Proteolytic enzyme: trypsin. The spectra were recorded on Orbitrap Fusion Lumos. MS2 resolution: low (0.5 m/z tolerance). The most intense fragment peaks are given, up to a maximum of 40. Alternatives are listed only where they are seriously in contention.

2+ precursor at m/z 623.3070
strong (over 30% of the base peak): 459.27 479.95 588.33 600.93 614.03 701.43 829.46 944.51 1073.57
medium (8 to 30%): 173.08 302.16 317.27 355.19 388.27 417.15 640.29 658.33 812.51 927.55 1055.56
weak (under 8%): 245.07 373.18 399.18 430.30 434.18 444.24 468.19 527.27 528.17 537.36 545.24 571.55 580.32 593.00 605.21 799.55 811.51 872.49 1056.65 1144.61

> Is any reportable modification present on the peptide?
Nope.

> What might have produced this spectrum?
TAEDQLEAAAAR
How sure: 99%
Next best: n/a

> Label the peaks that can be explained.
p-H2O(2+) 614.03
y6 588.33
y10 1073.57
y9 944.51
y7 701.43
y8 829.46
y5 459.27
b2 173.08
y4 388.27
y10-H2O 1055.56
y8-NH3 812.51
b3 302.16
b4 417.15
y3 317.27
b6-H2O 640.29
b6 658.33
y9-NH3 927.55
b5-NH3 528.17
y10(2+) 537.36
b5 545.24
y11 1144.61
b4-H2O 399.18
b5-H2O 527.27
y8-H2O 811.51
y10-H2O+i 1056.65

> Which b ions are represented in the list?
b2, b3, b4, b5 and b6.